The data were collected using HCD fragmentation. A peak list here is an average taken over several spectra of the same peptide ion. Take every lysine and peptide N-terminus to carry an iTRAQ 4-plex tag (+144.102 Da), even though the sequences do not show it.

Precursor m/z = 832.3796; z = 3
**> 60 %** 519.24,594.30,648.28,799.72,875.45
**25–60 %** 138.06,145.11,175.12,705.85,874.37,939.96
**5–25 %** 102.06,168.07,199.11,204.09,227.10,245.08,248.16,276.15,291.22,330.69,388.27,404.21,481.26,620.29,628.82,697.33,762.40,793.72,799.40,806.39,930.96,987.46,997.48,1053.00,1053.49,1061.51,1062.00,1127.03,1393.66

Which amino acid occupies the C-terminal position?
Arginine (R).

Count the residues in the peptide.
Peptide length = 20 residues.

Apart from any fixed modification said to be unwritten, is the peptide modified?
Yes. On the peptide: phosphorylation on S10.

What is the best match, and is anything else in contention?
{"MQDEPELPGS[Phospho]PEATETRVER": 0.99}

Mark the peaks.
y1 175.12
y5^2 330.69
y8^2 481.26
y10^2 594.30
b1 276.15
b2 404.21
b3 519.24
b4 648.28
b6 874.37
b7 987.46
y11-98^2 628.82
y13-98^2 705.85
y14-98^2 762.40
y16-98^2 875.45
y17-98^2 939.96
y18-98^2 997.48
y19-98^2 1061.51
a1 248.16
p-98^3 799.72
int(EP-28) 199.11
int(EP) 227.10
int(DE) 245.08
immonium E 102.06
whole tag 145.11
y19-98^2 iso1 1062.00

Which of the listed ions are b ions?
b1, b2, b3, b4, b6 and b7.

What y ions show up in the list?
y1, y5, y8 and y10.